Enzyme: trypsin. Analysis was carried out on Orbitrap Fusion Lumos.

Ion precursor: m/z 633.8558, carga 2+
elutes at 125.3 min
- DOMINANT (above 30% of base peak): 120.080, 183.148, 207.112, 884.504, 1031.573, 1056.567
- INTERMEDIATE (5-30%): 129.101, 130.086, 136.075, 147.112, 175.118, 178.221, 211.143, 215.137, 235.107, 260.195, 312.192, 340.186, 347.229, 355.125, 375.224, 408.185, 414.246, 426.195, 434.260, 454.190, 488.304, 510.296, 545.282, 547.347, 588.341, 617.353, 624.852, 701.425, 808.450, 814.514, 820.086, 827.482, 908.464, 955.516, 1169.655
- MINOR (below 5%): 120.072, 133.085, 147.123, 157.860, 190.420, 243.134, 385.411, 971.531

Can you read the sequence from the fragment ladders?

Since the precursor at m/z 633.8558 has charge 2+, its neutral mass is 1265.697 Da.

Series: y; read from: C-terminus; start: water plus a proton (19.018):
y1 147.112: +128.094 = K
y2 260.195: +113.083 = L/I
y3 347.229: +87.034 = S
y4 434.260: +87.031 = S
y5 547.347: +113.087 = L/I
y7 808.450: +261.103 = a mass that would fit F + N
y8 955.516: +147.066 = F
y9 1056.567: +101.051 = T
y10 1169.655: +113.088 = L/I
Taking the last y ion from MH+ leaves 97.05 = P

Reading from the N-terminal end, the b series starts at a proton (1.007):
b2 211.143: +210.136 = a mass that would fit L/I + P
b3 312.192: +101.049 = T

That gives PLTF<261.103>LSSLK; these steps do not settle the rest. Each L may be isoleucine.

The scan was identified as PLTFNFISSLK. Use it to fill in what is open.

NF weighs 261.111, for the gap of 261.103.
The peptide's calculated mass is 1265.702 Da.

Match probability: 0.99
Peak labels: y1 147.11, y2 260.20, y3 347.23, y4 434.26, y5 547.35, y7 808.45, y8 955.52, y9 1056.57, y10 1169.66, b2 211.14, b3 312.19, y1-H2O 129.10, y1-NH3 130.09, a2 183.15, precursor-H2O^2+ 624.85, int(LT) 215.14, immonium F 120.08